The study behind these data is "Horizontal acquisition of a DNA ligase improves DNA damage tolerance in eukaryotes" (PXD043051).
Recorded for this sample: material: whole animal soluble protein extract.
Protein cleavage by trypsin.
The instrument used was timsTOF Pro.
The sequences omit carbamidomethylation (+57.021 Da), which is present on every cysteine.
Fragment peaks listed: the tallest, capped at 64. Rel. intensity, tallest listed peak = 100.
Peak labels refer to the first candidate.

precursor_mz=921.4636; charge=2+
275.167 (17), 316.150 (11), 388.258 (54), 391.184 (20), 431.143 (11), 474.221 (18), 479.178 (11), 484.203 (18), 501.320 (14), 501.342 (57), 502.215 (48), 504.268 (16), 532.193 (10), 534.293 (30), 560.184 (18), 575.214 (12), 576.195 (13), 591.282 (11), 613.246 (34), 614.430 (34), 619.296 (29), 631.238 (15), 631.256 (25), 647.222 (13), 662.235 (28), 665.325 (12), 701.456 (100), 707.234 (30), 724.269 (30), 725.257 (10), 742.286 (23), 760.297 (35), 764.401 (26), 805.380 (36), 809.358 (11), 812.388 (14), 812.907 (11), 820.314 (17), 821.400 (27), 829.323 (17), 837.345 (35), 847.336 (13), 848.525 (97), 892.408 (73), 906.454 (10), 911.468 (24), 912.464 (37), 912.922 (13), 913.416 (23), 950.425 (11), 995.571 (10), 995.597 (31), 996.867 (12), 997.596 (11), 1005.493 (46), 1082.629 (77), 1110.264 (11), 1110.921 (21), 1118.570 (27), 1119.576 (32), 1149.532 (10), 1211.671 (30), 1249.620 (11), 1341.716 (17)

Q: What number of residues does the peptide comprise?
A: Residues: 16.

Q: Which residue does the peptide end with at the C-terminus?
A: It is lysine (K).

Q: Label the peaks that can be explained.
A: 275.167 [y2], 316.150 [b3], 388.258 [y3], 431.143 [internal-DGEE], 474.221 [a5], 484.203 [b5-H2O], 501.342 [y4], 502.215 [b5], 613.246 [b6-H2O], 614.430 [y5], 631.256 [b6], 701.456 [y6], 742.286 [b7-H2O], 760.297 [b7], 812.388 [y14-H2O++], 821.400 [y14++], 829.323 [b8-H2O], 847.336 [b8], 848.525 [y7], 912.464 [precursor-H2O++], 995.597 [y8], 1082.629 [y9], 1211.671 [y10]

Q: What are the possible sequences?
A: TVDGEEESFFSLLLQK (confident)
Probably mixed in: DEFANM[+15.9949]LISWDIDEK (2+), giving 391.184 [y3], 504.268 [y4], 619.296 [y5], 837.345 [b7], 892.408 [y7], 950.425 [b8], 1005.493 [y8], 1118.570 [y9]